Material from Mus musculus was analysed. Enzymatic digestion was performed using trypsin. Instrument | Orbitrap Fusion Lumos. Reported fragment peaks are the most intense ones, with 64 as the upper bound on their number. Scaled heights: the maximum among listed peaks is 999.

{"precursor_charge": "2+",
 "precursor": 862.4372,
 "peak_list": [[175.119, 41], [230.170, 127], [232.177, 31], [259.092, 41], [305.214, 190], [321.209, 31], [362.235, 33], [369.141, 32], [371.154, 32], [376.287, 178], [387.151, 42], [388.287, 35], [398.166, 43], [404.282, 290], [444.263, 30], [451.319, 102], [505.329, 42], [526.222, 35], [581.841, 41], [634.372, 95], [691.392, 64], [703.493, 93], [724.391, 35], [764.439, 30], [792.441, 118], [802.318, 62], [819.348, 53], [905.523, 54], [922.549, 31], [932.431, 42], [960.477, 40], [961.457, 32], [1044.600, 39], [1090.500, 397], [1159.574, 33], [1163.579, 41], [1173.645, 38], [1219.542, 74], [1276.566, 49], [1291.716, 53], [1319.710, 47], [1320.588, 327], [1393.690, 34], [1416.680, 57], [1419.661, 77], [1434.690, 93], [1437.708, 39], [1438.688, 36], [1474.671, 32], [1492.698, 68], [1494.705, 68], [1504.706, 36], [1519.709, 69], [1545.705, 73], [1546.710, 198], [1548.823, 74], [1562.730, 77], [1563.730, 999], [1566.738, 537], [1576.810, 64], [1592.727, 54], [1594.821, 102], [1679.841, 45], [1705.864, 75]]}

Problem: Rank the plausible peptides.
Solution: [TMTpro]-VTEGTIREEQEE, near certain, 99%

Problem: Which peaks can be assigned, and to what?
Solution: {"1090.500": "y9", "1320.588": "y11", "404.282": "b1", "305.214": "whole tag", "376.287": "a1", "792.441": "b5", "634.372": "b3", "1219.542": "y10", "1548.823": "a11", "1576.810": "b11", "691.392": "b4", "802.318": "y6-NH3", "905.523": "b6", "819.348": "y6", "1291.716": "a9", "1319.710": "b9", "387.151": "y3-H2O", "932.431": "y7", "505.329": "b2", "259.092": "y2-H2O", "1044.600": "b7-NH3", "1173.645": "b8-NH3", "724.391": "b10^2"}

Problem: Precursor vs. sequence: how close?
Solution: The deviation from the calculated m/z of 862.4371 is +0.1 ppm.

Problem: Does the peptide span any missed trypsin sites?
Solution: 1 left uncut: after R7.

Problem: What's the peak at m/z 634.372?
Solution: The m/z 634.372 peak is b3, meaning the first 3 residues (VTE), charge 1+.